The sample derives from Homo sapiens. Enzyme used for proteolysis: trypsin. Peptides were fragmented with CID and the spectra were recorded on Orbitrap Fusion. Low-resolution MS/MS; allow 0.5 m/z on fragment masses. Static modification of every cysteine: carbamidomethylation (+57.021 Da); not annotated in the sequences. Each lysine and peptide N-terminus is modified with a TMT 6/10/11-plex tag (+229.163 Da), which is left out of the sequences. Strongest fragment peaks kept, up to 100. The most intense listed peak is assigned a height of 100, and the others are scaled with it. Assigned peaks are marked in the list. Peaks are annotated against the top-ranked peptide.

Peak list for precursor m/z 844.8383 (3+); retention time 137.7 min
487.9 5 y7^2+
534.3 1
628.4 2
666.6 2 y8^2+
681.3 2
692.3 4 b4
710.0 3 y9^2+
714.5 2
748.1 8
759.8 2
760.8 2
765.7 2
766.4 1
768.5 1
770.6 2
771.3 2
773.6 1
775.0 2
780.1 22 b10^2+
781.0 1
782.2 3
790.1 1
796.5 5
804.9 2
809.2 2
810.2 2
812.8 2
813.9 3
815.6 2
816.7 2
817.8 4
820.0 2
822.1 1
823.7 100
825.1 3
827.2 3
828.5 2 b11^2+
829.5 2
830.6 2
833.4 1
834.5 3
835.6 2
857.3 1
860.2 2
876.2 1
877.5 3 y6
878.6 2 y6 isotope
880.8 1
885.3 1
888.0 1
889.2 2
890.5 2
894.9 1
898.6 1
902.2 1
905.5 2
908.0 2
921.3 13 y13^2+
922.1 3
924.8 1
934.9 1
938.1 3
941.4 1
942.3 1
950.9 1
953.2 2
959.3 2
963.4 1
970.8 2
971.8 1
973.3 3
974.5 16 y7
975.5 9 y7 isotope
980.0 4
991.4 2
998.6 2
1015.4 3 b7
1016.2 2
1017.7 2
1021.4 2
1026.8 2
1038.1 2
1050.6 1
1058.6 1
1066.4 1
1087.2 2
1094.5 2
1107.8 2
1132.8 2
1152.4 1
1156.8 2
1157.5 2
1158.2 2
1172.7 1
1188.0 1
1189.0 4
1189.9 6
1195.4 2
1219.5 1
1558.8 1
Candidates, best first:
1) DM(+15.99)TVPILVSKPPVFTGK (99%)
Molecular formula: C109[13C]12H201N22[15N]3O30S; Precursor mass error: -3.0 ppm; Intensity explained: 24%; Bonds covered: 6 of 16; Protein match: Lipoamide acyltransferase component of branched-chain alpha-keto acid dehydrogenase complex, mitochondrial (DBT, P11182); Protein positions: 234-250; Organism: Homo sapiens; Observed mass: 2531.493 Da; Residues whose order the peaks leave open: D1-V4, P5-L7, P12-K17